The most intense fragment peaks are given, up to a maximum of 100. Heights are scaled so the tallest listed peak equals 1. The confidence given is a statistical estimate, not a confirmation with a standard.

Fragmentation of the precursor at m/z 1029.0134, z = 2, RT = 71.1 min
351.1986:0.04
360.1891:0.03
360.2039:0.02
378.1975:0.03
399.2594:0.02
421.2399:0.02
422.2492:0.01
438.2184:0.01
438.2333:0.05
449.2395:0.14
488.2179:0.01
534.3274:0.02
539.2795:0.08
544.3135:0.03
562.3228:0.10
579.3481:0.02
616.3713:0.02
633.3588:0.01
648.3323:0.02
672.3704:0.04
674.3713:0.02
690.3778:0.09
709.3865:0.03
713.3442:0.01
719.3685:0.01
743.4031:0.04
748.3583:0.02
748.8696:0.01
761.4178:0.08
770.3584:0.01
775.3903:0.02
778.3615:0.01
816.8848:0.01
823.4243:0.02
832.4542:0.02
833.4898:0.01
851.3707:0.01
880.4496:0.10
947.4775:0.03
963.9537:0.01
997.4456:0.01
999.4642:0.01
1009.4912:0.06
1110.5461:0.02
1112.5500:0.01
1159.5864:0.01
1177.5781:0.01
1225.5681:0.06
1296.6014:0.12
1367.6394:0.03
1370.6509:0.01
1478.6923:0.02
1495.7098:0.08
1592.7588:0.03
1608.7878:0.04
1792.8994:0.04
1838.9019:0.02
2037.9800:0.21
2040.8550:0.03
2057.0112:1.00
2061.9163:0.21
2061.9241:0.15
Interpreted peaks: y3 +FGK (351.20) | y4 +S (438.23) | y5 +T (539.28) | y7 +GL (709.39) | y8 +N (823.42) | y9 +G (880.45) | y10 +E (1009.49) | y11 +T (1110.55) | y12 +D (1225.57) | y13 +A (1296.60) | y14 +A (1367.64) | y15 +Q (1495.71) | y15++ (748.36) | y16 +I (1608.79) | y18 +LA (1792.90) | b3 +YTL (378.20) | b4 +A (449.24) | b5 +I (562.32) | b6 +Q (690.38) | b7 +A (761.42) | b8 +A (832.45) | b9 +D (947.48) | b11 +TE (1177.58) | b3-H2O (360.19) | b5-H2O (544.31) | b6-H2O (672.37) | b7-H2O (743.40) | a4 (421.24) | a5 (534.33) | prec (2057.01) | int. TLAI (399.26)
Assignment: YTLAIQAADTEGNGLTSFGK - near certain, 99%
Elemental formula: C90H141N23O32
Monoisotopic mass: 2056.0113 Da
Mass error: +0.5 ppm
Matched intensity: 71%
Cleavages seen: 15 of 19
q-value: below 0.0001
Precursor neutral mass: 2056.012 Da
Order not fixed by the main ion series: Y1-T2, G14-L15, F18-K20

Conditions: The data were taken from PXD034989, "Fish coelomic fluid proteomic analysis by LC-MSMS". Proteins were subjected to digestion with trypsin. The instrument used was timsTOF Pro.